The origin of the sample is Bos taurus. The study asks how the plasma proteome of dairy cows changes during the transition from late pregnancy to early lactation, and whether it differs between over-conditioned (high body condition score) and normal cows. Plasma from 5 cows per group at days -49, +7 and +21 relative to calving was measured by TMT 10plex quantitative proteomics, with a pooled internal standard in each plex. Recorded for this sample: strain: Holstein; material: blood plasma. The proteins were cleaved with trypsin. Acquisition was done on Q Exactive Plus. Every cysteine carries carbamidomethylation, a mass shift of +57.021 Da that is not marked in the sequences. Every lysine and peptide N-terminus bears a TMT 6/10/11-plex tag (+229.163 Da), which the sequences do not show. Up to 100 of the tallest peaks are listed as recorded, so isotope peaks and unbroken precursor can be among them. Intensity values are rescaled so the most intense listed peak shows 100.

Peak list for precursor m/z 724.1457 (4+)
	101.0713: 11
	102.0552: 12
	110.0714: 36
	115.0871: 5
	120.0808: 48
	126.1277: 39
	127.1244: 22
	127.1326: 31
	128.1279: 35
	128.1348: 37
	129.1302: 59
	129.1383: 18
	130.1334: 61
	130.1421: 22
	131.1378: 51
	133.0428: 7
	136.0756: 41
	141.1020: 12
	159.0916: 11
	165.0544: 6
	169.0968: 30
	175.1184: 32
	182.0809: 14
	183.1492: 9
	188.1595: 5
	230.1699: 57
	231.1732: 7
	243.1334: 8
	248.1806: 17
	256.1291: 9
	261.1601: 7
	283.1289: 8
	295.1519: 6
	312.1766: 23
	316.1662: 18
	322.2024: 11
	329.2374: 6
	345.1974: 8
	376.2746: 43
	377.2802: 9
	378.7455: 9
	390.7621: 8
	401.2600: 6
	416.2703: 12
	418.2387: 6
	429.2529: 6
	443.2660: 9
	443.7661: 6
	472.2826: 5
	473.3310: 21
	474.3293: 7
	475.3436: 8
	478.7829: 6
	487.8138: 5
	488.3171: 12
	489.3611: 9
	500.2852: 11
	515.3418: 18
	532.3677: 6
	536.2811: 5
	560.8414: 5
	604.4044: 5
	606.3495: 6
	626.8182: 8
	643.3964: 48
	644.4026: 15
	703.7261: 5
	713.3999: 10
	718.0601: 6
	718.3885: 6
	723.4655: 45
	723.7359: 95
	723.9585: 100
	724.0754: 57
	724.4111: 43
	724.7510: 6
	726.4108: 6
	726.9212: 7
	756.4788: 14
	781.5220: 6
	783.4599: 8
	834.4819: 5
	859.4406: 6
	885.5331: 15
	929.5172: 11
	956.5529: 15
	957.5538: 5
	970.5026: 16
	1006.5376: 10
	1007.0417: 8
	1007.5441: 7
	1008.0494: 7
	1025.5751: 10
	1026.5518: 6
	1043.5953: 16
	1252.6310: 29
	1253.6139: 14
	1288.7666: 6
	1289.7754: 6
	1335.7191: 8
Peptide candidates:
1. VSVQLEASPAFLAVPEKEQETY (confidence 0.99)
Formula: C126[13C]8H211N27[15N]2O41
Precursor error: +0.4 ppm
Matched intensity: 49%
Bond coverage: 11 of 21
Protein match: Alpha-2-macroglobulin (A2M, Q7SIH1)
Location: 826-847
Taxon: Bos taurus
Measured neutral mass: 2892.554 Da
Cleavage: one end was not made by the enzyme
Fragment annotation: 101.0713 imm. Q, 102.0552 imm. E, 120.0808 imm. F, 126.1277 reporter, 127.1244 reporter, 127.1326 reporter, 128.1279 reporter, 128.1348 reporter, 129.1302 reporter, 129.1383 reporter, 130.1334 reporter, 130.1421 reporter, 131.1378 reporter, 136.0756 imm. Y, 182.0809 y1, 230.1699 whole tag, 231.1732 whole tag 13C, 256.1291 internal ASP, 283.1289 y2, 316.1662 internal PAF, 329.2374 b1, 416.2703 b2, 429.2529 internal PAFL, 500.2852 internal PAFLA, 515.3418 b3, 626.8182 y8 2+, 643.3964 b4, 644.4026 b4 13C, 713.3999 internal PEKE, 756.4788 b5, 885.5331 b6, 956.5529 b7, 957.5538 b7 13C, 970.5026 internal PEKEQE, 1025.5751 b8-H2O, 1026.5518 b8-NH3, 1043.5953 b8, 1252.6310 y8